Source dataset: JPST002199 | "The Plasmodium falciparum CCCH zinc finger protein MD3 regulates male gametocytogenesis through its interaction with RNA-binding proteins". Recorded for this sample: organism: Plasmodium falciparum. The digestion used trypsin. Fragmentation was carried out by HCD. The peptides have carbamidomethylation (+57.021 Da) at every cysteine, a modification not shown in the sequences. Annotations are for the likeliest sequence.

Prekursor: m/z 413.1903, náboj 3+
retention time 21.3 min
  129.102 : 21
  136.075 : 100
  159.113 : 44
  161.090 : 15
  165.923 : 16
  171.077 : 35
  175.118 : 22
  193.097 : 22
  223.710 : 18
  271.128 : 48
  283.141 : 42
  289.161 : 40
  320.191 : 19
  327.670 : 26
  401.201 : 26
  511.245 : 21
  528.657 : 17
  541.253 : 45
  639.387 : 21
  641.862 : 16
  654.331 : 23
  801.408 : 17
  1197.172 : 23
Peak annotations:
136.08  immonium Y
271.13  y4(2+)
541.25  y4
289.16  y2
327.67  y5(2+)
401.20  y6(2+)
654.33  y5
175.12  y1
511.25  y8(2+)
801.41  y6
Match: ESGYFLHDNR
Conf.: 99%
Calculated mass: 1236.5523 Da
Error: -2.6 ppm
Matched intensity: 54%
Bond coverage: 6 of 9
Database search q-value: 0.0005